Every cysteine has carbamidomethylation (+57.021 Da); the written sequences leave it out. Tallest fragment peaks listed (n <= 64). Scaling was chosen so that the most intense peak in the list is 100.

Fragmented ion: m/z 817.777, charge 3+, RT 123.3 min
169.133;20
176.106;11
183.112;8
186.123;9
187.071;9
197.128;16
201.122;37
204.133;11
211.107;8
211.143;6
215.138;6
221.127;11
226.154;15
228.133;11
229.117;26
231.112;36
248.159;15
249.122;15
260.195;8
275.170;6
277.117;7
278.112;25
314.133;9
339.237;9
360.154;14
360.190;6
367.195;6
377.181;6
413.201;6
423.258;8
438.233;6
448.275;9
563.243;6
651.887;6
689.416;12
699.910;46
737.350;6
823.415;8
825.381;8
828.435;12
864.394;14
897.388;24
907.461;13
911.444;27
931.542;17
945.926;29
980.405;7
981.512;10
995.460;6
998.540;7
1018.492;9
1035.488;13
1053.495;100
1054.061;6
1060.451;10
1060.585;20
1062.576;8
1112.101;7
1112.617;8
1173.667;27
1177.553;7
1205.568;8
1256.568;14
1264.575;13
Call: EVVQYYRDPKLELELQSLTK (99%)
Modified residues: none
Neutral mass: 2450.309 Da
Ion assignments: 197.13 -> internal LT-H2O, 201.12 -> a2, 211.11 -> b2-H2O, 215.14 -> internal LT, 226.15 -> internal PK, 228.13 -> internal VQ, 229.12 -> b2, 248.16 -> y2, 339.24 -> internal PKL, 438.23 -> b4-H2O, 448.28 -> y4, 689.42 -> y6, 699.91 -> y12(2+), 931.54 -> y8, 998.54 -> y16(2+), 1035.49 -> b8-H2O, 1053.50 -> b8, 1054.06 -> y17-NH3(2+), 1060.59 -> y9, 1062.58 -> y17(2+), 1112.10 -> y18(2+), 1173.67 -> y10

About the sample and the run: The biological source of the sample is Sparus aurata. Recorded for this sample: material: skin mucus; treatment: hypoxia. The sample was digested using trypsin. Instrument of acquisition: Q Exactive.